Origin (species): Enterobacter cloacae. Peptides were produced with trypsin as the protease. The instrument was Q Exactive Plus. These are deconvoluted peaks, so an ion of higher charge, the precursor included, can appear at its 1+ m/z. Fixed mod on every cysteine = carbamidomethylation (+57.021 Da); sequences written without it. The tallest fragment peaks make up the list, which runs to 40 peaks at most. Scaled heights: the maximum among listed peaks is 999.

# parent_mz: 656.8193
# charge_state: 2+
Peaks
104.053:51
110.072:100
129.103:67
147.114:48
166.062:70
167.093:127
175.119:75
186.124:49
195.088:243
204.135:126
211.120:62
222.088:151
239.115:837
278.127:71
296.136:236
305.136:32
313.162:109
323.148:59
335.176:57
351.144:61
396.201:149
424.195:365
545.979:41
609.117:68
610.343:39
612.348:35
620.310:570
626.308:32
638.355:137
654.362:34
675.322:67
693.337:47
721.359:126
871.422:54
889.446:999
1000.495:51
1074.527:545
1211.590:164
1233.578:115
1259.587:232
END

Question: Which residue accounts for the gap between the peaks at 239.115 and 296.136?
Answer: Gap 57.021: glycine (G), residue mass 57.021.

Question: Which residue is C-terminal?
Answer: The residue is lysine (K).

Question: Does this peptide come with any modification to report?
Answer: No, there is none to report.

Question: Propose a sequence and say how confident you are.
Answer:
  THGQPATPSTMGK 0.99

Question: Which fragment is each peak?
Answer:
- imm(M), 104.053
- imm(H), 110.072
- y1-H2O, 129.103
- y1, 147.114
- internal HG-CO, 167.093
- y2-H2O, 186.124
- internal HG, 195.088
- y2, 204.135
- a2, 211.120
- b2, 239.115
- b3-H2O, 278.127
- b3, 296.136
- internal HGQ, 323.148
- y3, 335.176
- a4, 396.201
- b4, 424.195
- y6, 620.310
- b7-H2O, 675.322
- b7, 693.337
- y7, 721.359
- y9, 889.446
- y11, 1074.527
- y12, 1211.590

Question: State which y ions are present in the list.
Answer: y1, y2, y3, y6, y7, y9, y11 and y12.